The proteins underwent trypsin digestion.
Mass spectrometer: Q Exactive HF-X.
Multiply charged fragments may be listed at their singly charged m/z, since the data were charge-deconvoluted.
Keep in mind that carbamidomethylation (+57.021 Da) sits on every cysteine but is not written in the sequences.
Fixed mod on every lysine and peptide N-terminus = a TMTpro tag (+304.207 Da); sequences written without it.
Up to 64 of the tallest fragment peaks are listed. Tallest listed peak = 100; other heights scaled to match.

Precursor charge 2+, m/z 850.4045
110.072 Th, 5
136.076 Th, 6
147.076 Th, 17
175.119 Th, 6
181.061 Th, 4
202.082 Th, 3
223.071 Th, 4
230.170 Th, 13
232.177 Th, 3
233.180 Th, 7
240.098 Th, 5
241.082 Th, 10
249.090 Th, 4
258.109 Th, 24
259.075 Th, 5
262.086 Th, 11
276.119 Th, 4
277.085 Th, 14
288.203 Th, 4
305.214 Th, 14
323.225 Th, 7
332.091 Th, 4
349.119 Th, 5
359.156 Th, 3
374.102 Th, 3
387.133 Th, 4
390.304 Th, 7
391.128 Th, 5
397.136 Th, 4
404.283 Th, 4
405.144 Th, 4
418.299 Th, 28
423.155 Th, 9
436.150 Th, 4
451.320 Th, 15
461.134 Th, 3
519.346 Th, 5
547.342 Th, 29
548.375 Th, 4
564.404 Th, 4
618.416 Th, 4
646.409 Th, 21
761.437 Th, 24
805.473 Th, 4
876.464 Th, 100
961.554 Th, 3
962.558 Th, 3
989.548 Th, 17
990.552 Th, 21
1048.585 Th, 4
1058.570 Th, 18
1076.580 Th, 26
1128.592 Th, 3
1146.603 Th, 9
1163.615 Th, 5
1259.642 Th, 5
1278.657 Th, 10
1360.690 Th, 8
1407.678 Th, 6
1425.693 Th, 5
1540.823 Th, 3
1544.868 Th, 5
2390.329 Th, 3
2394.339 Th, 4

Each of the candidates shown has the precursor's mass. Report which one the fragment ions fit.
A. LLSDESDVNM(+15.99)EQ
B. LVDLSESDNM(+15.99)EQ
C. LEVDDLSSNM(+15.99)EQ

C fits best.

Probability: 99%
What each peak is:
m/z 147.076: y1
m/z 202.082: int(SN)
m/z 249.090: int(M(+15.99)E-CO)
m/z 258.109: y2-H2O
m/z 259.075: int(M(+15.99)E-H2O)
m/z 262.086: int(NM(+15.99))
m/z 276.119: y2
m/z 277.085: int(M(+15.99)E)
m/z 305.214: cleaved tag
m/z 349.119: int(SNM(+15.99))
m/z 359.156: y3-CH4SO
m/z 390.304: a1
m/z 391.128: int(NM(+15.99)E)
m/z 405.144: y3-H2O
m/z 418.299: b1
m/z 423.155: y3
m/z 436.150: int(SSNM(+15.99))
m/z 519.346: a2
m/z 547.342: b2
m/z 618.416: a3
m/z 646.409: b3
m/z 761.437: b4
m/z 876.464: b5
m/z 961.554: a6
m/z 962.558: a6 iso1
m/z 989.548: b6
m/z 1048.585: a7
m/z 1058.570: b7-H2O
m/z 1076.580: b7
m/z 1163.615: b8
m/z 1259.642: b9-H2O
m/z 1360.690: b10-CH4SO